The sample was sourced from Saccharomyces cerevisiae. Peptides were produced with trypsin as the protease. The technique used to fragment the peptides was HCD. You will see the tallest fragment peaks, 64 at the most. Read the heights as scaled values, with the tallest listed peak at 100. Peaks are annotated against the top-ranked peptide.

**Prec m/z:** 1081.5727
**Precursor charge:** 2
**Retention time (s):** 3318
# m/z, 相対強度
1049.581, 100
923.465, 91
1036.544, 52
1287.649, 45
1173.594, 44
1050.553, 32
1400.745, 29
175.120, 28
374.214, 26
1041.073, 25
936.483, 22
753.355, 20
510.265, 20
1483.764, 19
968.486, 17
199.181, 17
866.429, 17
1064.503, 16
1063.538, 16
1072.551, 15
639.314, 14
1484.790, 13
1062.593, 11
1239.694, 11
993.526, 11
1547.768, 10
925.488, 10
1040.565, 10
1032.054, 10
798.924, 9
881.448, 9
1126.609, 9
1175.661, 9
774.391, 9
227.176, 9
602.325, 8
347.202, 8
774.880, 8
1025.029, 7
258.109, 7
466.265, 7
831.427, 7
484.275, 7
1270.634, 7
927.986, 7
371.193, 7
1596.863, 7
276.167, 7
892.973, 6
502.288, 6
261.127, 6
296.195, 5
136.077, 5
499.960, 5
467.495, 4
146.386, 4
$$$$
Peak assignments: y1+ at 175.120 | y2+ at 276.167 | y3+ at 347.202 | y4+ at 510.265 | y5+ at 639.314 | y6+ at 753.355 | y7+ at 866.429 | y8+ at 923.465 | y9+ at 1036.544 | y10+ at 1173.594 | y11+ at 1287.649 | y12+ at 1400.745 | y13+ at 1547.768 | y13++ at 774.391 | y15++ at 881.448 | y17++ at 968.486 | y18++ at 1025.029 | b2+ at 227.176 | b5+ at 502.288 | b10+ at 1126.609 | b11+ at 1239.694 | y11-NH3+ at 1270.634 | y13-CH4SO+ at 1483.764 | y14-CH4SO+ at 1596.863 | y17-CH4SO++ at 936.483 | b3-H2O+ at 296.195 | b5-H2O+ at 484.275 | b10-CH4SO+ at 1062.593 | a2+ at 199.181 | prec-H2O++ at 1072.551 | internal LM[Oxidation] at 261.127 | internal LM[Oxidation]L at 374.214 | imm Y at 136.077
Best match: ILSSTLM[Oxidation]LNHLGLNEYATR (0.99)
Modified residues: oxidation on M7; Monoisotopic mass: 2161.1201 Da; Precursor error: +5.0 ppm; Share of listed intensity explained: 65%; Neutral mass: 2161.131 Da